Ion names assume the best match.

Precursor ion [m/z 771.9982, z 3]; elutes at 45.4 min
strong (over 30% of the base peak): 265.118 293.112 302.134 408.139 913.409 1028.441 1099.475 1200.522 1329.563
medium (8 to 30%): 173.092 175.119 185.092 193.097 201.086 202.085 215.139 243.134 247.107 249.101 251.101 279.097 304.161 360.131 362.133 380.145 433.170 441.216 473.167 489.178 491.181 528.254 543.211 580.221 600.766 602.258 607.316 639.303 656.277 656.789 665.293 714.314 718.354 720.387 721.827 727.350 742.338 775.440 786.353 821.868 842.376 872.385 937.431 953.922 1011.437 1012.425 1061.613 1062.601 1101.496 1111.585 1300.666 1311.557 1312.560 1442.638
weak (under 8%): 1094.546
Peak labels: 173.09: int. TA, 175.12: y1, 201.09: int. AE, 215.14: int. EI-CO, 243.13: int. EI, 251.10: int. DY-CO, 265.12: a2, 279.10: int. DY, 293.11: b2, 302.13: int. TAE, 304.16: y2, 380.15: a3, 408.14: b3, 441.22: y3, 528.25: y4, 600.77: y10^2, 656.28: y11-H2O^2, 714.31: y5, 721.83: y12^2, 786.35: y13^2, 821.87: y14^2, 842.38: y6, 872.39: y15^2, 913.41: y7, 953.92: y16^2, 1011.44: y17^2, 1028.44: y8, 1099.48: y9, 1200.52: y10, 1311.56: y11-H2O, 1312.56: y11-H2O isotope, 1329.56: y11, 1442.64: y12
Top candidate: YEDYTAEIETADAQE(cam)SHER 90%
Modified residues: carbamidomethylation on E15 | Molecular formula: C96H140N26O41 | Monoisotopic mass: 2312.9669 Da | Precursor error: +2.5 ppm | Explained intensity: 73% | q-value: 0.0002 | Observed mass: 2312.973 Da | Order not fixed by the main ion series: Y1-E2

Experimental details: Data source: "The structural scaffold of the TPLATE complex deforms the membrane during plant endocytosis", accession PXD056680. Sample origin: Arabidopsis thaliana. Proteolysis: trypsin.